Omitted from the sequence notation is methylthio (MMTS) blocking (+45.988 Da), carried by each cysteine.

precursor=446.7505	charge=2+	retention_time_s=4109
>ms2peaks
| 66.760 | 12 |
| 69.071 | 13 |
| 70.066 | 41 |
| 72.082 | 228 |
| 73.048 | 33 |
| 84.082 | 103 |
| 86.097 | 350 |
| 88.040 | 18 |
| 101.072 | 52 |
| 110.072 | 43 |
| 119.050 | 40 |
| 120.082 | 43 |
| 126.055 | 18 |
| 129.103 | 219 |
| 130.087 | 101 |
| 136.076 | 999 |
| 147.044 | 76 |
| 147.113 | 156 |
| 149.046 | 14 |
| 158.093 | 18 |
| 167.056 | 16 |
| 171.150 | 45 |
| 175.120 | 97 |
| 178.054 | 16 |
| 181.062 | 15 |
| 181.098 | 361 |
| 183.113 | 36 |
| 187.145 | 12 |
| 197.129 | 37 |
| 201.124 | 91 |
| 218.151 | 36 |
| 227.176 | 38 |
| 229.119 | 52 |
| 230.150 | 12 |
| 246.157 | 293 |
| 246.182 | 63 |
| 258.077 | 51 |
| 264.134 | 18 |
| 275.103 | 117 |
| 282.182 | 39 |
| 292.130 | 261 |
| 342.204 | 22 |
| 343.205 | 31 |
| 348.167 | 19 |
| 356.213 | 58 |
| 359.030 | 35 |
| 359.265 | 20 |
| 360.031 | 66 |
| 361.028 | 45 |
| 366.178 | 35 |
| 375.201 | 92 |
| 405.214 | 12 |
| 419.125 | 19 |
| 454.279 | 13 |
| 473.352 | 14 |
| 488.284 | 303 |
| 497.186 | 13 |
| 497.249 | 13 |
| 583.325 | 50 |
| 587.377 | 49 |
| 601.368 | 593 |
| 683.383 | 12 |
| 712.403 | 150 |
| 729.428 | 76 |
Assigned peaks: 86.097 = imm. L/I | 101.072 = imm. Q | 136.076 = imm. Y | 158.093 = y1-NH3 | 175.120 = y1 | 227.176 = IL internal | 246.157 = y2 | 264.134 = a2 | 275.103 = b2-NH3 | 292.130 = b2 | 356.213 = y6-H2O^2 | 375.201 = y3 | 405.214 = b3 | 488.284 = y4 | 601.368 = y5 | 712.403 = y6-NH3 | 729.428 = y6
Leading candidate: YQILEAR (90%)
PTMs: none | Formula: C40H65N11O12 | Explained intensity: 59% | Backbone bonds with an ion: 6 of 6 | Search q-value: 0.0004 | From protein: Multifunctional tryptophan biosynthesis protein (TRP3, P00937) | Species: Saccharomyces cerevisiae | Observed mass: 891.486 Da | Order taken from the database: none

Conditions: Sample organism: Saccharomyces cerevisiae. Sample details: material: whole cell lysate, affinity pulldown eluate; medium: YPD; time: mid-exponential phase. The peptides come from proteins digested with trypsin. The mass spectrometer used for acquisition was Q Exactive.